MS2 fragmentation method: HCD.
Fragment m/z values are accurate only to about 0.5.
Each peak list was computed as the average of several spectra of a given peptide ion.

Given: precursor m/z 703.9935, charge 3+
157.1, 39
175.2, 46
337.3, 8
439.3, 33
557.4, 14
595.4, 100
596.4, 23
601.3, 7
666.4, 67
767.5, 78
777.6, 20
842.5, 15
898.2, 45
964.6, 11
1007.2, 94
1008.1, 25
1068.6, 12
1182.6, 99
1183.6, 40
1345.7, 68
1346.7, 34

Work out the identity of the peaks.
175.2 is y(1) +R, 439.3 is y(3) +YT, 595.4 is y(5) +GV, 666.4 is y(6) +A, 767.5 is y(7) +T, 1068.6 is y(10) +DGE, 1182.6 is y(12) +GG, 1345.7 is y(13) +Y, 777.6 is y(15)++ +AH, 898.2 is y(17)++ +LQ, 1007.2 is y(19)++ +SM, 557.4 is b(5), 157.1 is a(2) or y(1)-H2O, 596.4 is y(5) iso1, 1183.6 is y(12) iso1, 1346.7 is y(13) iso1

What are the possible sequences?
PSMLQAHYGGDGETAGVYTR [99%]

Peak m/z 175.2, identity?
That peak, m/z 175.2, is y(1): the last residue (R), charge 1+.